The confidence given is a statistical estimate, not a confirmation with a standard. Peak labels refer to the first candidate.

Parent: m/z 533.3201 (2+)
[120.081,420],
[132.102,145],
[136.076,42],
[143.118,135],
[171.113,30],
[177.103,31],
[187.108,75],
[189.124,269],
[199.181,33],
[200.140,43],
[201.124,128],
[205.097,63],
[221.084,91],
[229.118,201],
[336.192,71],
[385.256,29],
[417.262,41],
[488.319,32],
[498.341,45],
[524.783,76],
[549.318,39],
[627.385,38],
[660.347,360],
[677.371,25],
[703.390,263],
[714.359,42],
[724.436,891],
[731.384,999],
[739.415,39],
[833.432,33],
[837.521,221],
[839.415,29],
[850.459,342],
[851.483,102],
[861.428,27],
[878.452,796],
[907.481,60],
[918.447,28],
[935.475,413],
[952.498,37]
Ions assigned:
132.102 y1 +L
385.256 y3 +PR
498.341 y4 +L
627.385 y5 +E
724.436 y6 +P
837.521 y7 +L
229.118 b2 +VE
201.124 a2
Top candidate: VELPELPRL
Confidence: very likely, 95%
Not ruled out: -
Modifications: none; Formula: C49H84N12O14; Precursor error: +2.5 ppm; Intensity explained: 25%; Backbone bonds with an ion: 6 of 8; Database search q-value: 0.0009; Protein: Lysine-specific demethylase 5A (KDM5A, P29375); Observed mass: 1064.626 Da; Stretches of unproven order: V1-E2, P7-R8
Probable co-eluting peptide: RLFDQAFGL (2+), giving y2 189.124, y3 336.192, b3 417.262, b5 660.347, b6 731.384, b7 878.452, b8 935.475

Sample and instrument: The sample was obtained from Homo sapiens. The spectra come from peptides that were not subjected to protease digestion. The instrument in this experiment was Orbitrap Ascend.